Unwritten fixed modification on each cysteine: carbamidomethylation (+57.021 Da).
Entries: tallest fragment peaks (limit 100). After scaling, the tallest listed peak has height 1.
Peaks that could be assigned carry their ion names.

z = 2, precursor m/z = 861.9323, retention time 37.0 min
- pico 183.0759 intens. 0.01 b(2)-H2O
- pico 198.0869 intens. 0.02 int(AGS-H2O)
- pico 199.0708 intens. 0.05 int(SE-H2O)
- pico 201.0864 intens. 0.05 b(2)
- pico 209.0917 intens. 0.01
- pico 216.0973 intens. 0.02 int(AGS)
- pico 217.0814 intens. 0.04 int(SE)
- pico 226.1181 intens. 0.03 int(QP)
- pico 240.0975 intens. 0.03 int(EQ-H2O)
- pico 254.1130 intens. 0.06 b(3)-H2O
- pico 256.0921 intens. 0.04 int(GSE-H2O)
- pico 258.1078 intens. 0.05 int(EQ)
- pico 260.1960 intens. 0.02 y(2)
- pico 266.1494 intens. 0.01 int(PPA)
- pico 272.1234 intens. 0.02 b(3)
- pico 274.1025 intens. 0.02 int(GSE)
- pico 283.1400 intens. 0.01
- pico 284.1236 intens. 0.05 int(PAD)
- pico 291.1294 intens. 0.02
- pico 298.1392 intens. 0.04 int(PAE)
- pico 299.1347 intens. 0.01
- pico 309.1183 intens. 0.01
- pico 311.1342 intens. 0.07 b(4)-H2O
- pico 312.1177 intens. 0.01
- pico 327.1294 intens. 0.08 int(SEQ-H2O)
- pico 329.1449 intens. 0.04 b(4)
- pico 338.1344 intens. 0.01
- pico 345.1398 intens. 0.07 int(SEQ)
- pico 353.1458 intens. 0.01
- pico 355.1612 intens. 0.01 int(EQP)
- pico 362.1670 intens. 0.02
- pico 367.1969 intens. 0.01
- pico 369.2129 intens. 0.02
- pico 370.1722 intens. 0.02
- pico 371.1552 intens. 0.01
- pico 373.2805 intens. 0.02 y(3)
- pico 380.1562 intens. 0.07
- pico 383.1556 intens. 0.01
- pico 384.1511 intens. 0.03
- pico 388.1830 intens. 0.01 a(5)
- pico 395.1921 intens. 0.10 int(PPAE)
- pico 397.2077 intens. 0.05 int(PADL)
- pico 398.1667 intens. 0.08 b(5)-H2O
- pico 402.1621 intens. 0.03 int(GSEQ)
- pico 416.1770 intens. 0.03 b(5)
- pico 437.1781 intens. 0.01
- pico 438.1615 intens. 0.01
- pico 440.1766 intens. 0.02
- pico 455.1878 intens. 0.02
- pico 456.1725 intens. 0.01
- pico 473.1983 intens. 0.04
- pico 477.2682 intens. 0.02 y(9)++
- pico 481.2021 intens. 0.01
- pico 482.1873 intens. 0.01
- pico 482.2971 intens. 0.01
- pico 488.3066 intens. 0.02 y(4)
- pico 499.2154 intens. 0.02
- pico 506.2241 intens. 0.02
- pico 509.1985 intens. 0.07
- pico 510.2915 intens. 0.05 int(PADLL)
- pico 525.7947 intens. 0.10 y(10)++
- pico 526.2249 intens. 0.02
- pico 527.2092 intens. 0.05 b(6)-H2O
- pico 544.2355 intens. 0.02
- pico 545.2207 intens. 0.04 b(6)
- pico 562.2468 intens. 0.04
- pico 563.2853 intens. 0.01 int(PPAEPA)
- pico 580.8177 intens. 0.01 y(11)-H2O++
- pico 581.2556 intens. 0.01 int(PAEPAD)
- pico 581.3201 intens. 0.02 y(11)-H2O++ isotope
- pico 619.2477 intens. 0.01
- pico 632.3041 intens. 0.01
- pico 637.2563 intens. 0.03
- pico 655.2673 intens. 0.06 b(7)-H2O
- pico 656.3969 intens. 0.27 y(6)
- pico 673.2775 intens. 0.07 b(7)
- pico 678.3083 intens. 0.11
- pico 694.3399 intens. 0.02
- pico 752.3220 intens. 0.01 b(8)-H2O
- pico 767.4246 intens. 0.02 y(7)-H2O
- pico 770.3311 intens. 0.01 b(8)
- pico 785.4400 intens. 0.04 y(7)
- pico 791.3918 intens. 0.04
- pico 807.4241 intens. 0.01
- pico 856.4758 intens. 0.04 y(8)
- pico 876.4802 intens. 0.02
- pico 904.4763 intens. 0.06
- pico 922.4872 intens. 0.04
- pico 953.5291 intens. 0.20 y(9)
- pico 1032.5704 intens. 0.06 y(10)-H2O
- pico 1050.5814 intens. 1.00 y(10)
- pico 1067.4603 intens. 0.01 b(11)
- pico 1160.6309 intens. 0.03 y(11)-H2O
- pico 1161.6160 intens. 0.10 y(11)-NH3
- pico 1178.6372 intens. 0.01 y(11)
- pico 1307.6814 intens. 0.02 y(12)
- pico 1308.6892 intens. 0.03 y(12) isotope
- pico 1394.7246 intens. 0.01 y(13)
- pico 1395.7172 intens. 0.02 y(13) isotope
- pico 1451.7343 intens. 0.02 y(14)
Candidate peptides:
1) EAAGSEQPPAEPADLLK 99%
Precursor error: +1.7 ppm | Matched intensity: 78% | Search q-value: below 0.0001 | Measured neutral mass: 1721.850 Da | Residues the ladder does not order: E1-A2, P12-A13, L16-K17

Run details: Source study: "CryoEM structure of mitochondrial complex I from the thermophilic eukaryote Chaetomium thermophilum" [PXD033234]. The sample was sourced from Thermochaetoides thermophila. Protein cleavage by trypsin. MS instrument: Orbitrap Fusion Lumos | fragmentation: HCD.